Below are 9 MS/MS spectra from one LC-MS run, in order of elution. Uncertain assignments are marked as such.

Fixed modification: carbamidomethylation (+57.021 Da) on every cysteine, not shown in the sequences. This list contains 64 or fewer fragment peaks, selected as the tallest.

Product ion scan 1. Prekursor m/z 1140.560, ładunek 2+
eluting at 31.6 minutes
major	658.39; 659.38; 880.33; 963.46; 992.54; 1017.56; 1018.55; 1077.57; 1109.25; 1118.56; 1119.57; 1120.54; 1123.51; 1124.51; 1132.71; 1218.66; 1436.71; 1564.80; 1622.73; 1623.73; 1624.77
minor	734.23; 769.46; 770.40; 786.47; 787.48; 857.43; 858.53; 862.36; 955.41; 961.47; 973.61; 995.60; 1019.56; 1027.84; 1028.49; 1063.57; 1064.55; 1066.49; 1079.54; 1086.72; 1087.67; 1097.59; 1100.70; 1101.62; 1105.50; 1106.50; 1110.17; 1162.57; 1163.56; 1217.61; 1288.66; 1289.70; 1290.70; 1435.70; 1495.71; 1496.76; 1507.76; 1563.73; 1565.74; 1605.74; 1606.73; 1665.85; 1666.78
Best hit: ILAGCTTGAM(ox)AVTCAQPTDVVK
Est. probability: 0.99
Ion assignments:
658.39 → y6+
1118.56 → y10+
992.54 → b10+
1622.73 → b16+
1017.56 → y9+
963.46 → y18++
1217.61 → y11+
857.43 → y8+
1288.66 → y12+
769.46 → y7-NH3+
786.47 → y7+
1605.74 → b16-NH3+
858.53 → y8+ M+1
1563.73 → y15+
1162.57 → b12+
1435.70 → y13+
1606.73 → b16-NH3+ M+1
1063.57 → b11+

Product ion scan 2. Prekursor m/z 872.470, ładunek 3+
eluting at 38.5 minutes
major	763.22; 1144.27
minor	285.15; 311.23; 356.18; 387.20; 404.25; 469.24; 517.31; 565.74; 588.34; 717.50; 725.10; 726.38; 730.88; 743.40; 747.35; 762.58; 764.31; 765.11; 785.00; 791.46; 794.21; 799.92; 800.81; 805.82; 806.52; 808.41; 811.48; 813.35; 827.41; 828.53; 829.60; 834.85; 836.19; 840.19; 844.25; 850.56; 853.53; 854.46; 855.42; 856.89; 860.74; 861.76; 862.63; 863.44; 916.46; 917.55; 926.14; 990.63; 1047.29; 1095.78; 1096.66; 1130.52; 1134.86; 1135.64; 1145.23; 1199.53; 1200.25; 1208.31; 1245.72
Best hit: LSQPPLEQTQLQVKTLQCFQTK
Est. probability: 0.90
Ion assignments:
1144.27 → y19++
763.22 → y19+++
799.92 → y20-H2O+++
1095.78 → y18++
730.88 → y18+++
926.14 → y15++
990.63 → y16++
805.82 → y20+++

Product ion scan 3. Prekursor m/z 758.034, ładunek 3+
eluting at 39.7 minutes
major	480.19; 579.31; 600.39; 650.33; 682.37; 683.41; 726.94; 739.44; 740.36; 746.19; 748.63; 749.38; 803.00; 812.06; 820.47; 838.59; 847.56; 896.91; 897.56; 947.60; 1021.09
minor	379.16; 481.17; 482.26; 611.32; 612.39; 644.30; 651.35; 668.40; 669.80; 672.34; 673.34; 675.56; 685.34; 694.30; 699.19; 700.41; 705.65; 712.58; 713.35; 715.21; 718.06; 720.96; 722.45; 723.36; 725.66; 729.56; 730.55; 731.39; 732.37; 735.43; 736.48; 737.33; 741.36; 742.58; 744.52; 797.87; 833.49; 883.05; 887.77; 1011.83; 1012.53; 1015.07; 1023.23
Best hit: SYYSHLSGGLGCGLAVAVTM(ox)GR
Est. probability: 0.90
Ion assignments:
812.06 → b16++
650.33 → y6+
749.38 → y7+
847.56 → b17++
579.31 → y5+
726.94 → b14++
480.19 → y4+
947.60 → b19++
896.91 → b18++
803.00 → b16-H2O++
820.47 → y8+
1021.09 → b20++
651.35 → y6+ M+1
718.06 → y15++ or b14-H2O++
379.16 → y3+
481.17 → y4+ M+1

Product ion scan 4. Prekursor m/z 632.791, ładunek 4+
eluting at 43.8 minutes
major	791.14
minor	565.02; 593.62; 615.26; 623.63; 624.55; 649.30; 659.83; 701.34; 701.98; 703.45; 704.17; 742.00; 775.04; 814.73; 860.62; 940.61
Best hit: SAFDMSHGFFPREPICPFEEK
Est. probability: 0.90
Ion assignments:
791.14 → y19+++
742.00 → y18+++
860.62 → b15++
814.73 → y20+++
703.45 → y17+++
649.30 → y5+

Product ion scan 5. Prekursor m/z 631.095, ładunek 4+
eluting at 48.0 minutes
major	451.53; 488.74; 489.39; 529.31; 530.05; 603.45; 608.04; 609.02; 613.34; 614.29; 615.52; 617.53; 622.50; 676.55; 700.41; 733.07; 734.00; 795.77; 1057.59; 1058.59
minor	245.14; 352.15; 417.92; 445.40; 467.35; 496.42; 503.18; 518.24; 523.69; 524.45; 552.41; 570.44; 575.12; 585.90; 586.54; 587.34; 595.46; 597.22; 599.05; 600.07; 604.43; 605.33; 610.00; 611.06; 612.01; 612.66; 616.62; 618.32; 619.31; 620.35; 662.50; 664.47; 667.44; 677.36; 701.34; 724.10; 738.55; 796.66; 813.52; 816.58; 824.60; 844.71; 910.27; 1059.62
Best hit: HPM(ox)ALHMVLPAHLPFLSPEVLR
Est. probability: 0.80
Runners-up: HPMALHM(ox)VLPAHLPFLSPEVLR, 0.20
These differ only in where the modification sits.
Ion assignments, taking the likeliest candidate:
613.34 → y5+
451.53 → b12+++
733.07 → b13++
529.31 → y9++
676.55 → b12++
1057.59 → y9+
795.77 → y21+++
614.29 → y5+ M+1
608.04 → b11++
1058.59 → y9+ M+1
700.41 → y6+
813.52 → y7+
467.35 → b8++
585.90 → y10++
724.10 → b13-H2O++
738.55 → y13++
599.05 → b11-H2O++
844.71 → y15++
417.92 → b7++
910.27 → y16++
667.44 → b12-H2O++
352.15 → b6++

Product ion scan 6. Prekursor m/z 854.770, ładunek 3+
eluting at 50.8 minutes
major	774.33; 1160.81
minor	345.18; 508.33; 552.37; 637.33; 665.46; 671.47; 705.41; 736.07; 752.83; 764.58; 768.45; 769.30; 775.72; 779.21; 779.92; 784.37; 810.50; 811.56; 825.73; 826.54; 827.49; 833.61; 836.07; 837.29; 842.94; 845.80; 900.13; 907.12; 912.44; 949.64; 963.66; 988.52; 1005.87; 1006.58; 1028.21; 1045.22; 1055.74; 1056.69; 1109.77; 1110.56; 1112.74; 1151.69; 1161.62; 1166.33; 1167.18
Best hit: LEPLVLVQLSEHYEQM(ox)EYLGR
Est. probability: 0.99
Ion assignments:
774.33 → y19+++
1160.81 → y19++
1166.33 → b19++
1055.74 → y17++
949.64 → y15++
1109.77 → b18++
1028.21 → b17++
836.07 → y13++
900.13 → y14++
508.33 → y4+

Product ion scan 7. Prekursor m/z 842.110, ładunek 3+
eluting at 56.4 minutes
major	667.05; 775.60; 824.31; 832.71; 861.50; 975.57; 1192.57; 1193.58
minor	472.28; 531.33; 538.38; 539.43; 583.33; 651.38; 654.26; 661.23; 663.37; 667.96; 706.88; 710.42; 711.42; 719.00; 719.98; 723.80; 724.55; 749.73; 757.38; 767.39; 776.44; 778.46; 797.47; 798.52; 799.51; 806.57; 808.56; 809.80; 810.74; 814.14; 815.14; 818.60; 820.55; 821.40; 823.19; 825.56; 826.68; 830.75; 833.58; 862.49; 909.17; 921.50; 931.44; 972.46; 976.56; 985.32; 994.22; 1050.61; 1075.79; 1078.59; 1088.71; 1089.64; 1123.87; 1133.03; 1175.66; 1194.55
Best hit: M(ox)LSLFHSVFNPM(ox)LNPLIYSLR
Est. probability: 0.99
Ion assignments:
667.05 → y11++
1192.57 → b10+
861.50 → y7+
832.71 → b14++
975.57 → y8+
775.60 → b13++
1193.58 → b10+ M+1
719.00 → b12++
862.49 → y7+ M+1
538.38 → y4+
994.22 → b17++
976.56 → y8+ M+1
1088.71 → y9+
1075.79 → b18++
1078.59 → b9+
1050.61 → a9+
723.80 → y12++
1089.64 → y9+ M+1
797.47 → y13++
539.43 → y4+ M+1
931.44 → b8+
651.38 → y5+

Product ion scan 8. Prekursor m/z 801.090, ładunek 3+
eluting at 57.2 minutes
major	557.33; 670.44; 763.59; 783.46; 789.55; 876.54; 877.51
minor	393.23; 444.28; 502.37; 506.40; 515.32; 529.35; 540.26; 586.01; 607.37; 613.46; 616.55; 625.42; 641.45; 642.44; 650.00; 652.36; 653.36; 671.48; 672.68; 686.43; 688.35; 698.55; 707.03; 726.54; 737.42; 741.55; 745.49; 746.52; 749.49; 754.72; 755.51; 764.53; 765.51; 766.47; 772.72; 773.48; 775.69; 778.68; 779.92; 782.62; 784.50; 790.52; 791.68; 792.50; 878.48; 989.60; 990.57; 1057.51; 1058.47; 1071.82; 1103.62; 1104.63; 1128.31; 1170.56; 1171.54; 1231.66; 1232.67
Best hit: ANYSHAADNILQNLSPLTAFLK
Est. probability: 0.90
Ion assignments:
763.59 → b14++
876.54 → y8+
789.55 → y7+
877.51 → y8+ M+1
707.03 → b13++
790.52 → y7+ M+1
529.35 → b10++
650.00 → b12++
1103.62 → y10+
989.60 → y9+
1057.51 → b10+
1170.56 → b11+
586.01 → b11++
1104.63 → y10+ M+1
1128.31 → b21++
990.57 → y9+ M+1
616.55 → y11++
1231.66 → y11+
607.37 → y11-H2O++
1171.54 → b11+ M+1
1058.47 → b10+ M+1
1232.67 → y11+ M+1

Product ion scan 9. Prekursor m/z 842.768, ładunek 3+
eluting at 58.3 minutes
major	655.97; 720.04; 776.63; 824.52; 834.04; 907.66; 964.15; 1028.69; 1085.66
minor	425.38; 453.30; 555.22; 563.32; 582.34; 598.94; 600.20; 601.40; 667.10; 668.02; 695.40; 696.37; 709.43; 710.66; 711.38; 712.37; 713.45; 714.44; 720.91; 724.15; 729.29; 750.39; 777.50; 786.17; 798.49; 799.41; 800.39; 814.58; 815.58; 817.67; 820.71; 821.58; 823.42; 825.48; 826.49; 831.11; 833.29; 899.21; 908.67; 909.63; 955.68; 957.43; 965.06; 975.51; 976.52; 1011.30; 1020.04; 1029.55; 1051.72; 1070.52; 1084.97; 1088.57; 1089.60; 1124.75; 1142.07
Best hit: EDLLELMMLQNAQMHQLLLSR
Est. probability: 0.99
Ion assignments:
964.15 → y16++
907.66 → y15++
1028.69 → y17++
720.04 → y12++
776.63 → y13++
655.97 → y11++
582.34 → b5-H2O+
598.94 → y10++
1088.57 → b9+
831.11 → b14++
713.45 → b6+
695.40 → b6-H2O+
453.30 → b4-H2O+
975.51 → b8+
1084.97 → y18++
1089.60 → b9+ M+1
601.40 → y5+
976.52 → b8+ M+1
957.43 → b8-H2O+
714.44 → b6+ M+1
1070.52 → b9-H2O+
696.37 → b6-H2O+ M+1

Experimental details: Conditions of this sample: run type: standard; material: synthetic tryptic peptide pool. Run on Orbitrap Fusion ETD, fragmented with CID. The fragment scans are low resolution (about ±0.5 m/z). Origin: chemical peptide synthesis.